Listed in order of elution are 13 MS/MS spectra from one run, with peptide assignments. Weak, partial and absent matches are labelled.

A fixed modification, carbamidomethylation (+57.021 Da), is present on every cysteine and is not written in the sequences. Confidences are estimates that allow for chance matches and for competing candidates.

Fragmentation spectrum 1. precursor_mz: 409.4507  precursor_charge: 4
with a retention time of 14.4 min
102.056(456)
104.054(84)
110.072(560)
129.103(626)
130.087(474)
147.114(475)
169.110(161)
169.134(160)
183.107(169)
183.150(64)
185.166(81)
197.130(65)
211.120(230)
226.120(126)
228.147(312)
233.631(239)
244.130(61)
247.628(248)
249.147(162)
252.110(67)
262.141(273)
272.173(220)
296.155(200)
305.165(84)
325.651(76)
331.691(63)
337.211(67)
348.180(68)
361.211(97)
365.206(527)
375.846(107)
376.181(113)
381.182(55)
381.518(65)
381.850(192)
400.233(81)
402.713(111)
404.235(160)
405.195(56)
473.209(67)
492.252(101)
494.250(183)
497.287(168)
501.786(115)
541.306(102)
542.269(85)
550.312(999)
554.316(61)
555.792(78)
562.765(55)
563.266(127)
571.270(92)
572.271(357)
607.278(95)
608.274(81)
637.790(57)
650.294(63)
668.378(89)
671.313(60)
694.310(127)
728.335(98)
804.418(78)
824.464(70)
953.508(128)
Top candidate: ARHEPVNHSDMVDK (confidence 0.99)
Bonds covered: 12 of 13; Neutral mass: 1633.774 Da
Marked peaks: {"immonium E": 102.056, "immonium M": 104.054, "immonium H": 110.072, "y_1-H2O": 129.103, "y_1-NH3": 130.087, "y_1": 147.114, "int PV-CO": 169.134, "b_3^2": 183.107, "int PV": 197.130, "b_2-NH3": 211.120, "b_2": 228.147, "y_2-H2O": 244.130, "b_4^2": 247.628, "int NH": 252.110, "y_2": 262.141, "b_5^2": 296.155, "a_3": 337.211, "b_3-NH3": 348.180, "y_3": 361.211, "b_3": 365.206, "y_10^3": 381.182, "y_10^3 M+1": 381.518, "b_10^3": 381.850, "b_7^2": 402.713, "prec-NH3^4": 405.195, "y_8^2": 473.209, "y_4": 492.252, "b_4": 494.250, "b_10-H2O^2": 563.266, "y_10^2": 571.270, "b_10^2": 572.271, "y_5": 607.278, "b_11^2": 637.790, "int PVNHSD": 650.294, "y_6": 694.310, "b_7": 804.418}

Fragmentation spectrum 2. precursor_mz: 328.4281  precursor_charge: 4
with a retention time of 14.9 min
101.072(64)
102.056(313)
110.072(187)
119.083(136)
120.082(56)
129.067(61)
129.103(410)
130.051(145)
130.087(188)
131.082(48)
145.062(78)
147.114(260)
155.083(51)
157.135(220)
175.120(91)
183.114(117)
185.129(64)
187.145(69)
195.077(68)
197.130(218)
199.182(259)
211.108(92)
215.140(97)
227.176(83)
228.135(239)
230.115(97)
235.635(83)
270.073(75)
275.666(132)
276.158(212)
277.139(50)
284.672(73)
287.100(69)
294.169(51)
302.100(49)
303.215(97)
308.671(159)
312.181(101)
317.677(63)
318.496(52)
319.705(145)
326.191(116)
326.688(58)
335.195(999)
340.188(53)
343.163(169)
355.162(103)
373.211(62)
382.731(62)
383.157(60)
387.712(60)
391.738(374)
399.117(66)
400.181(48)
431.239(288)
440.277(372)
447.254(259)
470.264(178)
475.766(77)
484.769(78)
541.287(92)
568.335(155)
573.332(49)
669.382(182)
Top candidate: LNN(deam)GEITQHRK (confidence 0.98)
Bonds covered: 9 of 10; Neutral mass: 1309.683 Da
Marked peaks: {"immonium Q": 101.072, "immonium E": 102.056, "immonium H": 110.072, "y_1-H2O": 129.103, "y_1-NH3": 130.087, "y_1": 147.114, "int IT-CO": 187.145, "int IT-H2O": 197.130, "b_2-NH3": 211.108, "int IT": 215.140, "b_2": 228.135, "int TQ": 230.115, "y_4-NH3^2": 276.158, "y_4^2": 284.672, "int NN(deam)G": 287.100, "int HR": 294.169, "int N(deam)GE": 302.100, "y_2": 303.215, "y_5-H2O^2": 326.191, "y_5^2": 335.195, "b_3": 343.163, "y_6-H2O^2": 382.731, "b_4-NH3": 383.157, "y_6^2": 391.738, "b_4": 400.181, "y_3": 440.277, "y_7-H2O^2": 447.254, "y_8-H2O^2": 475.766, "y_8^2": 484.769, "y_4": 568.335, "y_5": 669.382}

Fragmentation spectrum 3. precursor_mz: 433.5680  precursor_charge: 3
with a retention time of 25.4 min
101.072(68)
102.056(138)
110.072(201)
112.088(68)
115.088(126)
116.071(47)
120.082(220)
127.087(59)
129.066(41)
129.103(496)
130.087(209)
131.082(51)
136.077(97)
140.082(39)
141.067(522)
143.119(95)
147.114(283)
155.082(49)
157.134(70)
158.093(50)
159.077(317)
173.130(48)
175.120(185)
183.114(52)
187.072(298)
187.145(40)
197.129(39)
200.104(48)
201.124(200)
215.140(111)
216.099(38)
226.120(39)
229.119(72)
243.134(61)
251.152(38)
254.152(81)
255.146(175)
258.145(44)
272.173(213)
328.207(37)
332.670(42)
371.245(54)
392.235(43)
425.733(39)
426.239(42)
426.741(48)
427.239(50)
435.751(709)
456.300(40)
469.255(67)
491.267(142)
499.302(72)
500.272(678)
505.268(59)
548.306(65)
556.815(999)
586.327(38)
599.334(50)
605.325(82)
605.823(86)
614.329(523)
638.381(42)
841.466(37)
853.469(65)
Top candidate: ADLESQRQVPR (confidence 0.99)
Bonds covered: 10 of 10; Neutral mass: 1297.682 Da
Marked peaks: {"immonium Q": 101.072, "immonium E": 102.056, "immonium R-NH3": 112.088, "y_1-NH3": 158.093, "a_2": 159.077, "y_1": 175.120, "b_2": 187.072, "int VP": 197.129, "int DL-CO": 201.124, "int LE-CO": 215.140, "int SQ": 216.099, "int DL": 229.119, "int LE": 243.134, "y_2-NH3": 255.146, "y_2": 272.173, "y_5^2": 328.207, "y_3": 371.245, "y_6^2": 392.235, "y_7-NH3^2": 427.239, "y_7^2": 435.751, "y_8-H2O^2": 491.267, "y_4": 499.302, "y_8^2": 500.272, "y_9-NH3^2": 548.306, "y_9^2": 556.815, "y_10-H2O^2": 605.325, "y_10-H2O^2 M+1": 605.823, "y_10^2": 614.329, "y_5-NH3": 638.381, "y_7-NH3": 853.469}

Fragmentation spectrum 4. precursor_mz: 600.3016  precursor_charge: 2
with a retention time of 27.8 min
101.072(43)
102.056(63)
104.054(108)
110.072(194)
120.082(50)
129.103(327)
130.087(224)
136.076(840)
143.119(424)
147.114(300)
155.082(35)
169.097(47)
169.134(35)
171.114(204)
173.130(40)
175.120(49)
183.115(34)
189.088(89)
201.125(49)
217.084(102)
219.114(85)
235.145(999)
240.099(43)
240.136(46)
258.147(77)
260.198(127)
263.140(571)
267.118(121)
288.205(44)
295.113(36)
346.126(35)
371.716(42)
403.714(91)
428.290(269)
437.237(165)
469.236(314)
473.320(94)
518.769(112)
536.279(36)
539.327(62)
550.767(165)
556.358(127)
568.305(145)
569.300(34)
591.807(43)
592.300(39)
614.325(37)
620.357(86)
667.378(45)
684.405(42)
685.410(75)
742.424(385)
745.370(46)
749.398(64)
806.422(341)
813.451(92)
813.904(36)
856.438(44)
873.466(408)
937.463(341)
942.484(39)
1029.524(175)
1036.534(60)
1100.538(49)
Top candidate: VYMGEM(ox)GRLK (confidence 0.99)
Bonds covered: 8 of 9; Neutral mass: 1198.589 Da
Marked peaks: {"immonium E": 102.056, "immonium M": 104.054, "y_1-H2O": 129.103, "y_1-NH3": 130.087, "immonium Y": 136.076, "y_1": 147.114, "a_2": 235.145, "y_2": 260.198, "b_2": 263.140, "int YM-CO": 267.118, "int YM": 295.113, "y_7-CH4SO^2": 371.716, "y_7^2": 403.714, "y_8-CH4SO^2": 437.237, "y_8^2": 469.236, "y_4": 473.320, "y_9-CH4SO^2": 518.769, "y_9^2": 550.767, "y_5-CH4SO": 556.358, "prec-CH4SO^2": 568.305, "y_5": 620.357, "y_7-CH4SO": 742.424, "y_6": 749.398, "y_7": 806.422, "y_8-CH4SO": 873.466, "y_8": 937.463, "y_9-CH4SO": 1036.534}

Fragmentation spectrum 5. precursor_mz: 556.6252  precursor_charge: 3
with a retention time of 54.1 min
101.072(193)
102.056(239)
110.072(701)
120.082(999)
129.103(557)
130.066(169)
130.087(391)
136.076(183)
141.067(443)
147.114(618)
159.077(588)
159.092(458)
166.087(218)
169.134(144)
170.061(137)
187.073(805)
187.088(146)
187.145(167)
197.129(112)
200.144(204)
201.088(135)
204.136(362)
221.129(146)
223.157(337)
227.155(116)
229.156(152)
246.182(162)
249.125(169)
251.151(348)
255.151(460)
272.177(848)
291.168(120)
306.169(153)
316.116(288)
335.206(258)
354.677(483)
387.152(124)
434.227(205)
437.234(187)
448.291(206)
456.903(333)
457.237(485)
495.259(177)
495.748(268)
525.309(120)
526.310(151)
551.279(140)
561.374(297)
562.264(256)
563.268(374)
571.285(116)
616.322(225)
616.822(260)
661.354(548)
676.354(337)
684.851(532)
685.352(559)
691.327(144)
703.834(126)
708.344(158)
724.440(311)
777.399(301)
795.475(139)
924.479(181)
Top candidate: WIHIEGRN(deam)ASEQVK (confidence 0.75); WIHIEGRNASEQ(deam)VK (confidence 0.15)
Neutral mass: 1666.854 Da
Marked peaks for the leading candidate: {"immonium Q": 101.072, "immonium E": 102.056, "immonium H": 110.072, "y_1-H2O": 129.103, "y_1-NH3": 130.087, "y_1": 147.114, "immonium W": 159.092, "y_2-NH3": 229.156, "y_2": 246.182, "a_2": 272.177, "b_3": 437.234, "y_12^3": 456.903, "y_12^3 M+1": 457.237, "y_9^2": 495.259, "b_8-NH3^2": 495.748, "y_11^2": 616.322, "y_11^2 M+1": 616.822, "y_6": 661.354, "y_12^2": 684.851, "y_12^2 M+1": 685.352}

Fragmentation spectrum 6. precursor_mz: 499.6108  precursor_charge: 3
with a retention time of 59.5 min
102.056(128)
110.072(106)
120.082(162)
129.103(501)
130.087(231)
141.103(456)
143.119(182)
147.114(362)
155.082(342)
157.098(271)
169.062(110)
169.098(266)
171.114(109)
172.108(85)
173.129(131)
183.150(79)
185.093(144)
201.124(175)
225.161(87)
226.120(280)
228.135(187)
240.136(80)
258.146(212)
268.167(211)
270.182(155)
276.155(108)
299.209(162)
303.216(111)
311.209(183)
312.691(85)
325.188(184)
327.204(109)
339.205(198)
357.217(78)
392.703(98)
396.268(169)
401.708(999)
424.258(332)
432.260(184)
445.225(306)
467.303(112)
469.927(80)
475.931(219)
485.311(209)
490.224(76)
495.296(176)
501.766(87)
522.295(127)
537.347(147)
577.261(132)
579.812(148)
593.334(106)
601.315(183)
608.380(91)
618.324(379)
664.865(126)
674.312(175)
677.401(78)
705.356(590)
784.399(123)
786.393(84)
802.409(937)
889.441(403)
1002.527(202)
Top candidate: APGLGVLSPSGEERK (confidence 0.99)
Bonds covered: 12 of 14; Neutral mass: 1495.811 Da
Marked peaks: {"immonium E": 102.056, "y_1-H2O": 129.103, "y_1-NH3": 130.087, "a_2": 141.103, "int GL-CO": 143.119, "y_1": 147.114, "int PG": 155.082, "int GV": 157.098, "b_2": 169.098, "int GL": 171.114, "int LS-CO": 173.129, "int SP": 185.093, "int LS": 201.124, "b_3": 226.120, "int GLG": 228.135, "int PGL": 268.167, "int LGV": 270.182, "y_2": 303.216, "a_4": 311.209, "int PGLG": 325.188, "int GLGV": 327.204, "b_4": 339.205, "int GVLS": 357.217, "y_7-H2O^2": 392.703, "y_7^2": 401.708, "int PGLGV": 424.258, "y_3": 432.260, "y_8^2": 445.225, "a_6": 467.303, "y_14^3": 475.931, "b_6": 495.296, "y_9^2": 501.766, "y_11^2": 579.812, "b_7": 608.380, "y_5": 618.324, "y_13^2": 664.865, "b_8-H2O": 677.401, "y_6": 705.356, "y_7-H2O": 784.399, "y_7": 802.409, "y_8": 889.441, "y_9": 1002.527}

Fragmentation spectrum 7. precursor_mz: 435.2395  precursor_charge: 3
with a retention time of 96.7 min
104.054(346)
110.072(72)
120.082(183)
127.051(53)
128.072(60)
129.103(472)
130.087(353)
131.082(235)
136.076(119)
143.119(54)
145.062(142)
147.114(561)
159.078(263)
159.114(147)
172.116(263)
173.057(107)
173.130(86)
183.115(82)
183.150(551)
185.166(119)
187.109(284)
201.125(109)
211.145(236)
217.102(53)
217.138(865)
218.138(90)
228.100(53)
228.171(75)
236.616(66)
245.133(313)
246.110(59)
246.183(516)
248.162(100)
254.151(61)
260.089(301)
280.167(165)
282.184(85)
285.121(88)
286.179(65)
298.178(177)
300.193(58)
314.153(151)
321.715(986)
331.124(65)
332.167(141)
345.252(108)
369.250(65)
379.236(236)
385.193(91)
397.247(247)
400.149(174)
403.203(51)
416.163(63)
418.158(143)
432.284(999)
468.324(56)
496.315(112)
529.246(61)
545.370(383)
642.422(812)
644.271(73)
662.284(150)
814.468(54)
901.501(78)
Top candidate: MLSASGDPISVVK (confidence 0.99)
Bonds covered: 10 of 12; Neutral mass: 1302.697 Da
Marked peaks: {"immonium M": 104.054, "int SG-H2O": 127.051, "y_1-H2O": 129.103, "y_1-NH3": 130.087, "int SA-CO": 131.082, "int SG": 145.062, "y_1": 147.114, "int SA": 159.078, "int SV-CO": 159.114, "int GD": 173.057, "y_3^2": 173.130, "int LS-H2O": 183.115, "int PI-CO": 183.150, "int SV": 187.109, "int LS": 201.125, "int PI": 211.145, "a_2": 217.138, "int SAS-H2O": 228.100, "y_2-H2O": 228.171, "b_2": 245.133, "int SAS": 246.110, "y_2": 246.183, "int SGD": 260.089, "int PIS-H2O": 280.167, "int ISV-H2O": 282.184, "int SVV": 286.179, "int PIS": 298.178, "int ISV": 300.193, "b_3-H2O": 314.153, "y_6^2": 321.715, "int ASGD": 331.124, "b_3": 332.167, "y_3": 345.252, "b_4-H2O": 385.193, "int PISV": 397.247, "b_4": 403.203, "y_4": 432.284, "int PISVV": 496.315, "b_6-H2O": 529.246, "y_5": 545.370, "y_6": 642.422, "b_7-H2O": 644.271, "b_7": 662.284, "y_8": 814.468, "y_9": 901.501}

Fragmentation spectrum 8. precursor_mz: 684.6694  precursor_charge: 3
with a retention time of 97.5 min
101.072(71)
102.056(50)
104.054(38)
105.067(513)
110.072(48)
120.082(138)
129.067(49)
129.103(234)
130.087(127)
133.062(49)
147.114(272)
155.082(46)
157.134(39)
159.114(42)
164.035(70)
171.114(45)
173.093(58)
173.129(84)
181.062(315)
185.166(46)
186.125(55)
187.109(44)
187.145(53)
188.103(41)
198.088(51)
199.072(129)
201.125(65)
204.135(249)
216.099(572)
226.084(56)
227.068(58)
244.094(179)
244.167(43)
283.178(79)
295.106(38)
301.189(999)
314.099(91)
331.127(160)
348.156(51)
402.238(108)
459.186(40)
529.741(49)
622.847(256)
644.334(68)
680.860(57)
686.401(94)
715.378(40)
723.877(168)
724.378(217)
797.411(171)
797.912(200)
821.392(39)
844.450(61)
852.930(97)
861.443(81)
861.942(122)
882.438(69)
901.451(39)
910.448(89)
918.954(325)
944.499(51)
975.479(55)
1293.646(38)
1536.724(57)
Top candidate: SQDQFSDMRISINQTPGK (confidence 0.99)
Bonds covered: 11 of 17; Neutral mass: 2050.986 Da
Marked peaks: {"immonium Q": 101.072, "immonium M": 104.054, "immonium F": 120.082, "y_1-H2O": 129.103, "y_1-NH3": 130.087, "y_1": 147.114, "int PG": 155.082, "int IS-CO": 173.129, "y_2-H2O": 186.125, "y_2-NH3": 187.109, "a_2": 188.103, "b_2-H2O": 198.088, "b_2-NH3": 199.072, "int IS": 201.125, "y_2": 204.135, "b_2": 216.099, "int QD": 244.094, "y_3-H2O": 283.178, "y_3": 301.189, "b_3-NH3": 314.099, "b_3": 331.127, "y_4": 402.238, "b_4": 459.186, "y_11^2": 622.847, "y_6": 644.334, "y_13^2": 723.877, "y_13^2 M+1": 724.378, "y_14^2": 797.411, "y_14^2 M+1": 797.912, "y_8": 844.450, "y_15-NH3^2": 852.930, "y_15^2": 861.443, "y_15^2 M+1": 861.942, "y_16-NH3^2": 910.448, "y_16^2": 918.954}

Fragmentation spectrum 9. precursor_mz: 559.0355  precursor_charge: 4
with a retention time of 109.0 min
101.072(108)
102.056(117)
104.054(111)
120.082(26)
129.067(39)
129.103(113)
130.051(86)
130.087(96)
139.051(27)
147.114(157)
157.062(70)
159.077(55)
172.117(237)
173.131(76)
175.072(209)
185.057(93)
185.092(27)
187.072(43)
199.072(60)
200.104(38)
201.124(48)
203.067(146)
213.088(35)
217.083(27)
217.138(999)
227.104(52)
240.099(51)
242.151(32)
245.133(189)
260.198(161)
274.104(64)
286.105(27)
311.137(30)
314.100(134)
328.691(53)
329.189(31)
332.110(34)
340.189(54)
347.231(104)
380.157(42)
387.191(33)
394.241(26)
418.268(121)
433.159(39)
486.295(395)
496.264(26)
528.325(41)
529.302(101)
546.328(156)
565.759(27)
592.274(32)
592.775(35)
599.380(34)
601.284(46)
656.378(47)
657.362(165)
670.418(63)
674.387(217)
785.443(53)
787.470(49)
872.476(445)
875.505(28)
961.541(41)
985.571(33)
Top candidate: DSETGENIRQAASSLQQASLK (confidence 0.99)
Bonds covered: 14 of 20; Neutral mass: 2232.113 Da
Marked peaks: {"immonium Q": 101.072, "immonium E": 102.056, "y_1-H2O": 129.103, "y_1-NH3": 130.087, "y_1": 147.114, "int TG": 159.077, "a_2": 175.072, "b_2-H2O": 185.057, "int GE": 187.072, "int SE-H2O": 199.072, "int QA": 200.104, "y_4-NH3^2": 201.124, "b_2": 203.067, "int SE": 217.083, "int LQ": 242.151, "y_2": 260.198, "b_3-H2O": 314.100, "y_6-H2O^2": 328.691, "b_3": 332.110, "y_3": 347.231, "y_7^2": 394.241, "y_4": 418.268, "b_4": 433.159, "y_5-NH3": 529.302, "y_5": 546.328, "b_10^2": 565.759, "b_11-H2O^2": 592.274, "b_11-H2O^2 M+1": 592.775, "b_11^2": 601.284, "y_6-H2O": 656.378, "y_6-NH3": 657.362, "y_6": 674.387, "y_7": 787.470, "y_16^2": 872.476, "y_9": 961.541}

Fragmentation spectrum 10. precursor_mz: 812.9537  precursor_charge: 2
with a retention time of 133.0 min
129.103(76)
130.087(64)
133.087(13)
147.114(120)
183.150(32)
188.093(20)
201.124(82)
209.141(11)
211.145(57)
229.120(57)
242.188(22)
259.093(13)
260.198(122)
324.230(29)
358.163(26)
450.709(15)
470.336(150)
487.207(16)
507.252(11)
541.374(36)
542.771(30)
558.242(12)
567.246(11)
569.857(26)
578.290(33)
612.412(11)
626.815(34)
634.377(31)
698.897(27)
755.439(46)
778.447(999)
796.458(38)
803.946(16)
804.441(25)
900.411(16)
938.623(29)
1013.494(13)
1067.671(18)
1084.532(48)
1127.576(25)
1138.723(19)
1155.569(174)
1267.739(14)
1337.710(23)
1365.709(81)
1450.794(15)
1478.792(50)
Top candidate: DLEEAEGRLAAPLLK (confidence 0.99)
Bonds covered: 13 of 14; Neutral mass: 1623.893 Da
Marked peaks: {"y_1-H2O": 129.103, "y_1-NH3": 130.087, "y_1": 147.114, "int PL-CO": 183.150, "a_2": 201.124, "int PL": 211.145, "b_2": 229.120, "y_2-H2O": 242.188, "int EE": 259.093, "y_2": 260.198, "int PLL": 324.230, "b_3": 358.163, "b_8^2": 450.709, "y_4": 470.336, "b_4": 487.207, "b_9^2": 507.252, "y_5": 541.374, "b_10^2": 542.771, "b_5": 558.242, "y_11^2": 569.857, "b_11^2": 578.290, "y_6": 612.412, "b_12^2": 626.815, "y_12^2": 634.377, "y_13^2": 698.897, "y_14^2": 755.439, "prec-H2O^2": 803.946, "prec-NH3^2": 804.441, "b_8": 900.411, "y_9": 938.623, "b_9": 1013.494, "y_10": 1067.671, "b_10": 1084.532, "a_11": 1127.576, "b_11": 1155.569, "y_12": 1267.739, "a_13": 1337.710, "b_13": 1365.709, "a_14": 1450.794, "b_14": 1478.792}

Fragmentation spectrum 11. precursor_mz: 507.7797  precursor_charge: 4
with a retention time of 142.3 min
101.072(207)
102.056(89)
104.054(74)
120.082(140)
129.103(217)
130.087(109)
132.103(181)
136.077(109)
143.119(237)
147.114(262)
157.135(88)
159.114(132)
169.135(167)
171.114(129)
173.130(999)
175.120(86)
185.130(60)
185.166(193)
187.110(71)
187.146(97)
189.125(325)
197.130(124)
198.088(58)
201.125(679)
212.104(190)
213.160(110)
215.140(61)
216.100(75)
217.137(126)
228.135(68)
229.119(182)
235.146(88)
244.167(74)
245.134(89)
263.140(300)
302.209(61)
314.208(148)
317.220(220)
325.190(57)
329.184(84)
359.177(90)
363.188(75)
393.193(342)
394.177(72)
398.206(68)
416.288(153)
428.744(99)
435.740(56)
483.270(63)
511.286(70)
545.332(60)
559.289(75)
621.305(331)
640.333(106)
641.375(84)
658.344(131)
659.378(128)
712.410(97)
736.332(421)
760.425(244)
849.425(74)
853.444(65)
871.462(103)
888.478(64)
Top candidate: TVLMNPNIASVQTNEVGLK (confidence 0.99)
Bonds covered: 10 of 18; Neutral mass: 2027.090 Da
Marked peaks: {"immonium Q": 101.072, "immonium E": 102.056, "immonium M": 104.054, "y_1-H2O": 129.103, "y_1-NH3": 130.087, "y_1": 147.114, "y_3^2": 159.114, "a_2": 173.130, "b_2": 201.125, "b_3": 314.208, "y_3": 317.220, "int PNI": 325.190, "int VQT": 329.184, "int LMN": 359.177, "y_4": 416.288, "y_8-H2O^2": 435.740, "y_5": 545.332, "b_5": 559.289, "y_6": 659.378, "y_7": 760.425, "y_8-NH3": 871.462, "y_8": 888.478}

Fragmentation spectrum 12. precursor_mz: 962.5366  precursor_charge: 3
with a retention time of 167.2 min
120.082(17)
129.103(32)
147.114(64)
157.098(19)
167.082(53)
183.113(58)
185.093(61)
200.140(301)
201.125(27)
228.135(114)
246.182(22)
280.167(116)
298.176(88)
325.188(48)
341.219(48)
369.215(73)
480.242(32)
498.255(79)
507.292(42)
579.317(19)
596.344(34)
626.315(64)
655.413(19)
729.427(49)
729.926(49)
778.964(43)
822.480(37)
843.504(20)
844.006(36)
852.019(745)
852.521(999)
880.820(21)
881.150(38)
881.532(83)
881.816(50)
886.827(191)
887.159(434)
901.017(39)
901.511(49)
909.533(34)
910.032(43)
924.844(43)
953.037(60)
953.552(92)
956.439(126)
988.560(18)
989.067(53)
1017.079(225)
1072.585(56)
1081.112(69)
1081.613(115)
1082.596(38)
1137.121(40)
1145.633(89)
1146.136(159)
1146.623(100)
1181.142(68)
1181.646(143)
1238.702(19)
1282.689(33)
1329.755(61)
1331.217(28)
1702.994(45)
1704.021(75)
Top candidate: NLPSLAKQ(deam)GASDPPTVASRLPPVTLQVK (confidence 0.85); something else (confidence 0.15)
Bonds covered: 13 of 27; Neutral mass: 2884.588 Da
Marked peaks: {"y_1-H2O": 129.103, "y_1": 147.114, "a_2": 200.140, "b_2": 228.135, "y_2": 246.182, "int LPS-H2O": 280.167, "int LPS": 298.176, "b_3": 325.188, "int LQV": 341.219, "int PSLA": 369.215, "b_5-H2O": 507.292, "b_6-NH3": 579.317, "b_6": 596.344, "y_16-NH3^2": 843.504, "y_16-NH3^2 M+1": 844.006, "y_16^2": 852.019, "y_16^2 M+1": 852.521, "y_8": 881.532, "y_17-NH3^2": 901.017, "y_17^2": 909.533, "y_17^2 M+1": 910.032, "y_18^2": 953.037, "y_19^2": 988.560, "y_20^2": 1017.079, "y_21-H2O^2": 1072.585, "y_21^2": 1081.613, "y_22-NH3^2": 1137.121, "y_22^2": 1145.633, "y_22^2 M+1": 1146.136, "y_23^2": 1181.142, "y_23^2 M+1": 1181.646, "y_26^2": 1329.755}

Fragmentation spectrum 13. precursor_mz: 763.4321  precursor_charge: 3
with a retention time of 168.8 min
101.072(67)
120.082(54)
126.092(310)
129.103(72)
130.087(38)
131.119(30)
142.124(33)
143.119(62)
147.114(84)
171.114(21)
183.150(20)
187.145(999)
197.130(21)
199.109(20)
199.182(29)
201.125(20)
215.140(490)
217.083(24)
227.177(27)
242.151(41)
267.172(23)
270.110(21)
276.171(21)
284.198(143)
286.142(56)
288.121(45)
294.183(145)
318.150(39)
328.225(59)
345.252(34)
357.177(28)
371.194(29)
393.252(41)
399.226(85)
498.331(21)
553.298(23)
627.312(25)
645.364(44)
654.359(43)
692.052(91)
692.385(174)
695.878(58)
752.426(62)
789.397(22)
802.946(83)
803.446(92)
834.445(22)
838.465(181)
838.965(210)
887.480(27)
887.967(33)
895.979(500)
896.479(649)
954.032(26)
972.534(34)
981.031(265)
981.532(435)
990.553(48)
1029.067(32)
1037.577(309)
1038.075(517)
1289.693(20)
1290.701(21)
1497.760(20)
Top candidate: TILK(ac)DATLTALDRGQQQVFK (confidence 0.99)
Bonds covered: 14 of 19; Neutral mass: 2287.274 Da
Marked peaks: {"immonium Q": 101.072, "immonium F": 120.082, "immonium K(ac)-NH3": 126.092, "y_1-H2O": 129.103, "y_1-NH3": 130.087, "immonium K(ac)": 143.119, "y_1": 147.114, "a_2": 187.145, "y_3^2": 197.130, "int IL-CO": 199.182, "b_2": 215.140, "int IL": 227.177, "int DAT-H2O": 270.110, "y_2-H2O": 276.171, "int LK(ac)": 284.198, "int K(ac)D": 286.142, "int DAT": 288.121, "y_2": 294.183, "b_3": 328.225, "int K(ac)DA": 357.177, "y_3": 393.252, "int LK(ac)D": 399.226, "b_4": 498.331, "y_9^2": 553.298, "y_17^3": 654.359, "y_18^3": 692.052, "y_18^3 M+1": 692.385, "y_12^2": 695.878, "y_13^2": 752.426, "y_14^2": 802.946, "y_14^2 M+1": 803.446, "y_7": 834.445, "y_15^2": 838.465, "y_15^2 M+1": 838.965, "y_16^2": 895.979, "y_16^2 M+1": 896.479, "y_17^2": 981.031, "y_17^2 M+1": 981.532, "y_8": 990.553, "y_18-NH3^2": 1029.067, "y_18^2": 1037.577, "y_18^2 M+1": 1038.075, "y_11": 1289.693, "y_11 M+1": 1290.701}

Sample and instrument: The sample was taken from Homo sapiens. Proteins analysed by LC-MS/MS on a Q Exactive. Sample details: method: Q Exactive, LC-MS/MS. The digest was prepared with trypsin. Peptide fragmentation: HCD.